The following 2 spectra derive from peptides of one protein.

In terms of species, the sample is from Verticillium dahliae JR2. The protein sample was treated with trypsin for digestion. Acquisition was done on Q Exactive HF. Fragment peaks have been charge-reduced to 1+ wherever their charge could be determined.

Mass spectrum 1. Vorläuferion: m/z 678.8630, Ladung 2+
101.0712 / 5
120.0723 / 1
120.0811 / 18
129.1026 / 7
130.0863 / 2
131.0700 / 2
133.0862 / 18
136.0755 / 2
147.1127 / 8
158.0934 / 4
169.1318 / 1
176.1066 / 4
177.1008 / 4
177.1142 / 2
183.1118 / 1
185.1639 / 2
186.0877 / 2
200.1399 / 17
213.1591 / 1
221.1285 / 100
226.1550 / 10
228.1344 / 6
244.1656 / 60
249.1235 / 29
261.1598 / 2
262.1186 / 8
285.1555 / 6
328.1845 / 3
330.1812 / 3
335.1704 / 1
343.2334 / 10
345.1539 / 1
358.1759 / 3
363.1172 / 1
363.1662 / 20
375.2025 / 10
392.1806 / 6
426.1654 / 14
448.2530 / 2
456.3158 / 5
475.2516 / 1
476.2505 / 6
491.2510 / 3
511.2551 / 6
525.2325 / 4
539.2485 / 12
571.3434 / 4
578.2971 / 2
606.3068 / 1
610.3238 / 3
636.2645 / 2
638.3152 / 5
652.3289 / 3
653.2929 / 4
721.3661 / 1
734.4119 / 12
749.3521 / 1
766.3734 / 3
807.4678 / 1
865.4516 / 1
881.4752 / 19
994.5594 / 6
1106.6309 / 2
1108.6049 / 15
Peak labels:
- 147.1127: y1
- 244.1656: y2
- 343.2334: y3
- 456.3158: y4
- 571.3434: y5
- 734.4119: y6
- 881.4752: y7
- 994.5594: y8
- 1108.6049: y9
- 249.1235: b2
- 363.1662: b3
- 476.2505: b4
- 129.1026: y1-H2O
- 130.0863: y1-NH3
- 226.1550: y2-H2O
- 345.1539: b3-H2O
- 221.1285: a2
- 335.1704: a3
- 448.2530: a4
- 185.1639: internal IV-CO
- 200.1399: internal NL-CO
- 213.1591: internal IV
- 228.1344: internal NL
- 261.1598: internal LF
- 262.1186: internal FN
- 328.1845: internal DIV
- 375.2025: internal FNL
- 392.1806: internal YDI
- 426.1654: internal FYD
- 491.2510: internal YDIV
- 539.2485: internal LFYD
- 120.0811: immonium F
- 136.0755: immonium Y
Match: TFNLFYDIVPK
Match confidence: 99%

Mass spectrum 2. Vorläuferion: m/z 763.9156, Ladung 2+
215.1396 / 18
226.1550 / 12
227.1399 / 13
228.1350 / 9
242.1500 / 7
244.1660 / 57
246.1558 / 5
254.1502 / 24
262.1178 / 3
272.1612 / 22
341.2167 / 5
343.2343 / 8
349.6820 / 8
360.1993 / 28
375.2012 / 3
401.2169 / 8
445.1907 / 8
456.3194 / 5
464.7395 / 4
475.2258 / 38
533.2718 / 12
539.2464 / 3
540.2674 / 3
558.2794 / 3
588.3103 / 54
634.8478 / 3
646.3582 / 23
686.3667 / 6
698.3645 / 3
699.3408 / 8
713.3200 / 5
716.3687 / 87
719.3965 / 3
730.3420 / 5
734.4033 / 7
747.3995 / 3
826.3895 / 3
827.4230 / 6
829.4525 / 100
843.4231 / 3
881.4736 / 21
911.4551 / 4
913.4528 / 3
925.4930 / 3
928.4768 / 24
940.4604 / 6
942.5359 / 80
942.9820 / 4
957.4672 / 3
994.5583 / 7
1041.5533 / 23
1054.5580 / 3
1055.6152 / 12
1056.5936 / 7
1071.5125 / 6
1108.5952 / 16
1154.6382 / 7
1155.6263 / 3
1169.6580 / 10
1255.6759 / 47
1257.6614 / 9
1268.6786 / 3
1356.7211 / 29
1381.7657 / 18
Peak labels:
- 244.1660: y2
- 343.2343: y3
- 456.3194: y4
- 734.4033: y6
- 881.4736: y7
- 994.5583: y8
- 1108.5952: y9
- 1255.6759: y10
- 1356.7211: y11
- 272.1612: b2
- 533.2718: b4
- 646.3582: b5
- 1071.5125: b8
- 226.1550: y2-H2O
- 227.1399: y2-NH3
- 254.1502: b2-H2O
- 401.2169: b3-H2O
- 375.2012: internal FNL
- 539.2464: internal LFYD
Match: [Carbamidomethyl]-ITFNLFYDIVPK
Match confidence: 90%

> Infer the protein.
Peptidyl-prolyl cis-trans isomerase (BJF96_g9547, A0A2J8BQY5).

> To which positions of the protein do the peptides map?
ITFNLFYDIVPK (34-45), TFNLFYDIVPK (35-45).

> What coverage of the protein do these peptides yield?
12/182 residues (7%).